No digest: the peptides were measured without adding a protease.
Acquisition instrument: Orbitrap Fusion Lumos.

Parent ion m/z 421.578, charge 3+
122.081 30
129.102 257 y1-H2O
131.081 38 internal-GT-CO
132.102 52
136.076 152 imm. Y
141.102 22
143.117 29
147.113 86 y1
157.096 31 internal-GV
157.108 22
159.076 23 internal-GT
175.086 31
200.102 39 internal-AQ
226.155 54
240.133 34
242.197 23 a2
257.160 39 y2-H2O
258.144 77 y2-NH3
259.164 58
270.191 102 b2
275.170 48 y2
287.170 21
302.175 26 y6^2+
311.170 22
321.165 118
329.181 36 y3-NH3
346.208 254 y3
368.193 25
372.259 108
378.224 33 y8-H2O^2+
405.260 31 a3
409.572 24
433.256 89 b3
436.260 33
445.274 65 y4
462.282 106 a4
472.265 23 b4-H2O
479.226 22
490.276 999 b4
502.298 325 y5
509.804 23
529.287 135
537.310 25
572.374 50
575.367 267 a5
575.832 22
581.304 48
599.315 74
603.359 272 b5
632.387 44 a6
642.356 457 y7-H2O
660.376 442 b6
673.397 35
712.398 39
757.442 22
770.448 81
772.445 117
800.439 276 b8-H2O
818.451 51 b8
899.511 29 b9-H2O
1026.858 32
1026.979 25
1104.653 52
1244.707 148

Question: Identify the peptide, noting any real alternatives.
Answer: RLYGLGTGVAQK (almost certain)

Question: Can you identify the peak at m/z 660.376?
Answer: The ion at m/z 660.376 is b6, corresponding to the first 6 residues (RLYGLG), charge 1+.

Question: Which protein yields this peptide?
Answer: CCR4-NOT transcription complex subunit 8 (CNOT8, Q9UFF9), residues 258 to 269.

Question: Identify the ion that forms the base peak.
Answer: Ion: b4. m/z: 490.276. Corresponds to the first 4 residues (RLYG), charge 1+.